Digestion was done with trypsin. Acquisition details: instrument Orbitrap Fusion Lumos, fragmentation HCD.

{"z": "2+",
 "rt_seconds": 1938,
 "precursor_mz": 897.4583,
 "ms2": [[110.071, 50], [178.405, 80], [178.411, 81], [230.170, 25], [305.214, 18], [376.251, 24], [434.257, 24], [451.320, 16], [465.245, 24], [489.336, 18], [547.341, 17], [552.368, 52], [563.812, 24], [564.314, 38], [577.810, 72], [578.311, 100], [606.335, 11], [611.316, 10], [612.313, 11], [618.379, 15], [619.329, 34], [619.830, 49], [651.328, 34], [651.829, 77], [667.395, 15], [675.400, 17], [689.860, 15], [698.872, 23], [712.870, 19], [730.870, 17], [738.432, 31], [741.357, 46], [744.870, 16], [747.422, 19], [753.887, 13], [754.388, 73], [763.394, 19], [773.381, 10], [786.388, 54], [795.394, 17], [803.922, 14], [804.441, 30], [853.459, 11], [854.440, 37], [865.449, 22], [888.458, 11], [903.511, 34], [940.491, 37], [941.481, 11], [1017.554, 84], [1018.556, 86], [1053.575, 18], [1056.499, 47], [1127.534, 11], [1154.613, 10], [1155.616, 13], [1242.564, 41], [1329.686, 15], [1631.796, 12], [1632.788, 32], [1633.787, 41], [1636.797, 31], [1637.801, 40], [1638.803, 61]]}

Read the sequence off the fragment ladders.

Precursor m/z = 897.4583, charge = 2+, neutral mass = 1792.902 Da.

y series read C-terminus first; origin at water plus a proton (19.018):
y1 451.320: +432.302 = K(+304.21)
y2 552.368: +101.048 = T
y3 667.395: +115.027 = D
y4 738.432: +71.037 = A
y5 853.459: +115.027 = D
y6 940.491: +87.032 = S
y7 1053.575: +113.084 = L/I
y9 1329.686: +276.111 = a gap (could be E + F, in either order)
From the end of the y ladder to the whole peptide (MH+): 464.22 = C(+57.02) with the terminal +304.21

Start at 1.007 (a proton) and follow the b series from the N-terminus:
b1 465.245: +464.238 = C(+57.02) with the terminal +304.21
b2 612.313: +147.068 = F
b3 741.357: +129.044 = E
b4 854.440: +113.083 = L/I
b5 941.481: +87.041 = S
b6 1056.499: +115.018 = D
b7 1127.534: +71.035 = A
b8 1242.564: +115.030 = D
From the final b ion to the whole peptide (MH+ minus water): 533.33 = a gap (could be K(+304.21) + T, in either order)

Sequence matched: (+304.21)-C(+57.02)FEISDADTK(+304.21) (theoretical mass 1792.916 Da). These steps cannot tell L from I.

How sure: highly likely, 90%
Annotation:
tag ion 305.214
y1 451.320
b1 465.245
y2 552.368
b2 612.313
y3 667.395
y4 738.432
b3 741.357
y5 853.459
b4 854.440
precursor-H2O++ 888.458
y6 940.491
b5 941.481
y7 1053.575
b6 1056.499
b7 1127.534
b8 1242.564
y9 1329.686